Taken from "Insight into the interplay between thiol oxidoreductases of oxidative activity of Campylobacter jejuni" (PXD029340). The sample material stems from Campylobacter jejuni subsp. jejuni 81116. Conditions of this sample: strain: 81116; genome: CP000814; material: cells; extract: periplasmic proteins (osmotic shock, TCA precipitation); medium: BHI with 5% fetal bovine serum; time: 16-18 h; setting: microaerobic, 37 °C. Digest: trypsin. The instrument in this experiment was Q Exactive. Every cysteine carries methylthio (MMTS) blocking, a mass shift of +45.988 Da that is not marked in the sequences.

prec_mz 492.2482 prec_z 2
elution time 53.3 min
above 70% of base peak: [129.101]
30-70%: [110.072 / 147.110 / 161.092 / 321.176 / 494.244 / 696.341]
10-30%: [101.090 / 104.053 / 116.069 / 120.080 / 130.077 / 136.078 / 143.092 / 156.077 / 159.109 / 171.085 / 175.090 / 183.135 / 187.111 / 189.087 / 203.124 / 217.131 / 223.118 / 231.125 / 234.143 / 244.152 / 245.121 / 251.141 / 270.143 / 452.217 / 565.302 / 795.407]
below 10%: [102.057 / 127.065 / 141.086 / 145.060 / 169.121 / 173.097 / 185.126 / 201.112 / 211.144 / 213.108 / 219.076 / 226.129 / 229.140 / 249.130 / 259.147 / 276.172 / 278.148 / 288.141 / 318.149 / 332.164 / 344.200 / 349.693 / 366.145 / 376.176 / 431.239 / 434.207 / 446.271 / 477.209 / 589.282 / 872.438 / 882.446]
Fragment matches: 147.110 y1 +K, 234.143 y2 +S, 321.176 y3 +S, 452.217 y4 +M, 565.302 y5 +I, 696.341 y6 +M, 795.407 y7 +V, 882.446 y8 +S, 189.087 b2 +TS, 129.101 y1-H2O, 434.207 y4-H2O, 270.143 b3-H2O, 161.092 a2, 318.149 internal SVM, 332.164 internal IMS, 344.200 internal VMI, 104.053 M immonium
First choice: TSVMIMSSK [confident]
Modified residues: none
Monoisotopic mass: 982.4827 Da
Matched intensity: 42%